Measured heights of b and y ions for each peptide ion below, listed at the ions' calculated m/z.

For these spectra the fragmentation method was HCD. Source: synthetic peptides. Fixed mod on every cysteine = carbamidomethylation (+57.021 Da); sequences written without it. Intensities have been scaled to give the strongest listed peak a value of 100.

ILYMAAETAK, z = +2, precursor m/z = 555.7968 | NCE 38
997.502 18 "y9+"
884.418 91 "y8+"
721.355 76 "y7+"
590.314 100 "y6+"
519.277 48 "y5+"
448.240 36 "y4+"
390.239 9 "b3+"
319.198 79 "y3+"
227.175 96 "b2+"
218.150 29 "y2+"
147.113 36 "y1+"

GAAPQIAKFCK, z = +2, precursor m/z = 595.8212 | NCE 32
1062.576 2 "y9+"
1044.530 1 "b10+"
991.539 23 "y8+"
894.487 9 "y7+"
884.499 1 "b9+"
766.428 26 "y6+"
653.344 22 "y5+"
609.336 1 "b7+"
582.307 9 "y4+"
567.310 1 "y10++"
531.792 14 "y9++"
496.273 100 "y8++"
454.212 10 "y3+"
447.747 4 "y7++"
425.214 1 "b5+"
307.143 10 "y2+"
297.156 3 "b4+"
200.103 8 "b3+"
147.113 9 "y1+"
129.066 15 "b2+"

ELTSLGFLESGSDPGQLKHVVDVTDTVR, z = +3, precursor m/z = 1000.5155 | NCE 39
1663.913 20 "y15+"
1566.860 4 "y14+"
1509.838 2 "y13+"
1381.780 17 "y12+"
1268.696 36 "y11+"
1140.601 93 "y10+"
1126.579 3 "y21++"
1005.516 9 "y19++"
1003.542 60 "y9+"
962.000 2 "y18++"
904.473 66 "y8+"
832.460 73 "y15++"
805.405 40 "y7+"
783.934 4 "y14++"
748.388 3 "b7+"
691.394 29 "y12++"
690.378 92 "y6+"
634.852 4 "y11++"
601.319 5 "b6+"
591.310 20 "y5+"
570.804 9 "y10++"
490.262 13 "y4+"
431.214 6 "b4+"
375.235 100 "y3+"
344.182 12 "b3+"
274.187 7 "y2+"
243.134 67 "b2+"
175.119 47 "y1+"

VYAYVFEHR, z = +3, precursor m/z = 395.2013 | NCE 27
921.458 8 "y7+"
850.421 27 "y6+"
687.357 67 "y5+"
596.308 1 "b5+"
588.289 100 "y4+"
542.764 7 "y8++"
497.239 2 "b4+"
461.233 20 "y7++"
441.220 25 "y3+"
425.714 21 "y6++"
344.182 18 "y5++"
334.176 13 "b3+"
312.178 34 "y2+"
294.648 8 "y4++"
263.139 19 "b2+"
221.114 1 "y3++"
175.119 14 "y1+"
156.593 1 "y2++"

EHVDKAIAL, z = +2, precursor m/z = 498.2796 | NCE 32
864.457 8 "b8+"
793.420 20 "b7+"
729.451 28 "y7+"
680.336 51 "b6+"
630.382 21 "y6+"
609.299 16 "b5+"
515.355 6 "y5+"
481.204 12 "b4+"
433.758 31 "y8++"
432.732 9 "b8++"
397.214 10 "b7++"
366.177 34 "b3+"
340.672 7 "b6++"
316.223 2 "y3+"
267.109 100 "b2+"
203.139 79 "y2+"
132.102 59 "y1+"

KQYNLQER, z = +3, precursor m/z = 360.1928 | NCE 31
659.347 27 "y5+"
647.351 6 "b5+"
545.304 7 "y4+"
534.267 7 "b4+"
432.220 82 "y3+"
420.224 17 "b3+"
304.162 31 "y2+"
273.156 9 "y4++"
257.161 6 "b2+"
175.119 100 "y1+"

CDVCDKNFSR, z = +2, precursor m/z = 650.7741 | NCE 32
1025.483 32 "y8+"
926.415 99 "y7+"
766.384 54 "y6+"
651.357 61 "y5+"
523.262 31 "y4+"
513.245 72 "y8++"
463.711 36 "y7++"
409.219 13 "y3+"
375.133 42 "b3+"
276.065 100 "b2+"
262.151 21 "y2+"
175.119 35 "y1+"

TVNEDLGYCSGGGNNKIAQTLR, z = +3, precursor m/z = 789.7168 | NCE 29
1228.676 8 "y12+"
1171.654 14 "y11+"
1084.013 70 "y20++"
1026.992 18 "y19++"
962.471 32 "y18++"
904.957 32 "y17++"
848.415 100 "y16++"
819.904 29 "y15++"
738.373 45 "y14++"
701.430 11 "y6+"
672.320 11 "b6+"
658.357 18 "y13++"
588.346 30 "y5+"
559.236 9 "b5+"
315.166 14 "b3+"
201.123 43 "b2+"
175.119 23 "y1+"

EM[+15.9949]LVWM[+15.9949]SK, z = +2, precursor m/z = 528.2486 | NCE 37
779.412 27 "y6+"
666.328 40 "y5+"
567.260 100 "y4+"
390.169 8 "b3+"
381.180 59 "y3+"
277.085 35 "b2+"
234.145 45 "y2+"
147.113 11 "y1+"

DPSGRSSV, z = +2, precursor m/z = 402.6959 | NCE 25
687.306 3 "b7+"
592.305 100 "y6+"
505.273 33 "y5+"
345.182 70 "y7++"
300.119 11 "b3+"
296.656 3 "y6++"
213.087 20 "b2+"
205.118 2 "y2+"
118.086 9 "y1+"

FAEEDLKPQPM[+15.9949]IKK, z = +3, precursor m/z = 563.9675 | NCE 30
1213.697 1 "y10+"
1098.670 1 "y9+"
985.586 6 "y8+"
857.491 65 "y7+"
771.913 67 "y13++"
760.439 1 "y6+"
736.395 100 "y12++"
671.874 38 "y11++"
632.380 24 "y5+"
607.352 21 "y10++"
592.225 3 "b5+"
549.839 18 "y9++"
493.297 10 "y8++"
477.198 2 "b4+"
429.249 12 "y7++"
388.292 3 "y3+"
348.155 9 "b3+"
316.694 2 "y5++"
275.208 8 "y2+"
219.113 65 "b2+"
147.113 14 "y1+"